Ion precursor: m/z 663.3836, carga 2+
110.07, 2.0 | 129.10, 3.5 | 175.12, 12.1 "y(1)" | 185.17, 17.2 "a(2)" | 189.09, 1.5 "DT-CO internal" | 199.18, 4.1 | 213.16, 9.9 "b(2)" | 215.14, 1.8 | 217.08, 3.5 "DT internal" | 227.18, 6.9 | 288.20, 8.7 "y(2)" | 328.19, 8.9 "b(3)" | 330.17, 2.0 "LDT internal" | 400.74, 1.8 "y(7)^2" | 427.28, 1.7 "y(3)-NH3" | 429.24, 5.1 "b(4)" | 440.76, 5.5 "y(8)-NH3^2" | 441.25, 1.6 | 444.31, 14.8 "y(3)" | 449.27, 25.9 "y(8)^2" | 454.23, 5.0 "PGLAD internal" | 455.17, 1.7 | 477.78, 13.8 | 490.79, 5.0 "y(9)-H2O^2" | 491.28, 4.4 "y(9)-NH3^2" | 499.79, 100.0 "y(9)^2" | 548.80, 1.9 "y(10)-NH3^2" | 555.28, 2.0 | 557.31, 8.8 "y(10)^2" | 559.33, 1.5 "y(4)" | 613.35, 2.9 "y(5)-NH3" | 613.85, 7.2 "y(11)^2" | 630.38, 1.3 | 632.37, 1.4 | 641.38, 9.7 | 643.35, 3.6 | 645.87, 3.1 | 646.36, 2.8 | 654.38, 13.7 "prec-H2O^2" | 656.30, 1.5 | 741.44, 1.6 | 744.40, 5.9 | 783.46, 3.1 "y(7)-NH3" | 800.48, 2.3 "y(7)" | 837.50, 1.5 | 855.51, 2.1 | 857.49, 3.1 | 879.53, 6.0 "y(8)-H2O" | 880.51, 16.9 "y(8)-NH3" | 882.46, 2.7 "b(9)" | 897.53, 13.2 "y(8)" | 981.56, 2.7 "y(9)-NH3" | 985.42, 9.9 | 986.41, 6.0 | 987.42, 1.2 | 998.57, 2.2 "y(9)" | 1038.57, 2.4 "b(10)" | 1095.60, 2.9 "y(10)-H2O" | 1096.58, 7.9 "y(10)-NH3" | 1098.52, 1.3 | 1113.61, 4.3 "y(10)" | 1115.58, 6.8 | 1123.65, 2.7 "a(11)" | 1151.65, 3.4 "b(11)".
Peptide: VLDTPGLADRIR (99%)
Formula: C57H100N18O18 | Mass error: +4.8 ppm | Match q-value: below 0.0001 | Protein match: D-lactate dehydrogenase (cytochrome) (DVU_0253, Q72FG1) | Measured neutral mass: 1324.753 Da | Stretches of unproven order: G6-A8
Another precursor seems to contribute: VIEELTGQSPVR (2+, m/z 664.36): 643.35 y(6); 744.40 y(7); 857.49 y(8); 1115.58 y(10)

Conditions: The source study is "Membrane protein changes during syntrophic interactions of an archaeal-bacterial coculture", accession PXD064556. The study covers Nitratidesulfovibrio vulgaris str. Hildenborough and Methanococcus maripaludis S2. Conditions of this sample: material: whole cells; medium: CCMA medium, anaerobic, 37 °C; time: stationary phase. Protein cleavage by trypsin. MS/MS on Orbitrap Exploris 480, fragmentation by HCD.